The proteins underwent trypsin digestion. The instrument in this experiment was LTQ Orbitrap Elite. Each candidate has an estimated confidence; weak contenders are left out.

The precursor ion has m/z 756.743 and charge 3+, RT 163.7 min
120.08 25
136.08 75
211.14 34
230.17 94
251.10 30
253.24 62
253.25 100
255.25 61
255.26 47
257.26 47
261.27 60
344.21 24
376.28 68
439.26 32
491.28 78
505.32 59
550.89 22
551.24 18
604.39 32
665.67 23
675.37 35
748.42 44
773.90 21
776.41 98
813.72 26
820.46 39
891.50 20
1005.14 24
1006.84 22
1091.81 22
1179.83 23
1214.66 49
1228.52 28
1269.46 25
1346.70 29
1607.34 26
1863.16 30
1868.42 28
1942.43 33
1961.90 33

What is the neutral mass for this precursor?
(m/z − 1.00728) × 3 = 2267.207 Da.

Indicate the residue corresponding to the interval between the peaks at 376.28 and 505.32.
The step is 129.04; glutamate (E) has residue mass 129.04 and matches it.

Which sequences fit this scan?
[TMT6plex]-NFPSTPLLDYASEVEK[TMT6plex]
Est. probability: 0.99
Next best: nothing close

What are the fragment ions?
376.28 -> y(1)+, 505.32 -> y(2)+, 604.39 -> y(3)+, 820.46 -> y(5)+, 891.50 -> y(6)+, 344.21 -> b(1)+, 491.28 -> b(2)+, 675.37 -> b(4)+, 776.41 -> b(5)+, 1214.66 -> b(9)+, 748.42 -> a(5)+, 439.26 -> int PLLD, 120.08 -> imm(F), 136.08 -> imm(Y), 230.17 -> intact tag